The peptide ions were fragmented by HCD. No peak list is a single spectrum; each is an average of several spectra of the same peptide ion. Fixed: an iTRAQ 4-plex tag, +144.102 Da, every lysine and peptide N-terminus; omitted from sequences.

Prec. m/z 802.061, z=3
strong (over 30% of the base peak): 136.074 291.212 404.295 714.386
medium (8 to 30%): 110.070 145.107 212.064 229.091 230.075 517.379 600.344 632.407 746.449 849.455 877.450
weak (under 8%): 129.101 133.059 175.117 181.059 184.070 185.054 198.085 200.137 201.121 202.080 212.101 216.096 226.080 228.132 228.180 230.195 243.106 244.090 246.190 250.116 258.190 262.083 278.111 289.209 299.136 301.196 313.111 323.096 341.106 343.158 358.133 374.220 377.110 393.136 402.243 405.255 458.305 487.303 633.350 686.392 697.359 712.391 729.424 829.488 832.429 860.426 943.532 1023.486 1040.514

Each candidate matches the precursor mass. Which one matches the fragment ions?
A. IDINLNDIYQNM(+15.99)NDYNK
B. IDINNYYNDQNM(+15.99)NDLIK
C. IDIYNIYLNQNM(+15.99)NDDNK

Final answer: B, IDINNYYNDQNM(+15.99)NDLIK. How many b and y ions match? 4 for A, 10 for B and 3 for C.

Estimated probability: 0.99
Fragment ions:
m/z 136.074: imm(Y)
m/z 145.107: tag ion
m/z 200.137: internal-IN-CO
m/z 202.080: internal-ND-CO
m/z 216.096: internal-DQ-CO
m/z 228.132: internal-IN
m/z 229.091: internal-NN
m/z 230.075: internal-ND
m/z 230.195: a1+
m/z 243.106: internal-QN
m/z 244.090: internal-DQ
m/z 250.116: internal-NY-CO
m/z 258.190: b1+
m/z 262.083: internal-NM(+15.99)
m/z 278.111: internal-NY
m/z 291.212: y1+
m/z 343.158: internal-DIN
m/z 358.133: internal-NDQ
m/z 377.110: internal-M(+15.99)ND
m/z 393.136: internal-YND
m/z 404.295: y2+
m/z 458.305: a3+
m/z 517.379: y3+
m/z 600.344: b4+
m/z 632.407: y4+
m/z 686.392: a5+
m/z 697.359: b5-NH3+
m/z 714.386: b5+
m/z 729.424: y5-NH3+
m/z 746.449: y5+
m/z 829.488: y6-CH4SO+
m/z 849.455: a6+
m/z 860.426: b6-NH3+
m/z 877.450: b6+
m/z 943.532: y7-CH4SO+
m/z 1023.486: b7-NH3+
m/z 1040.514: b7+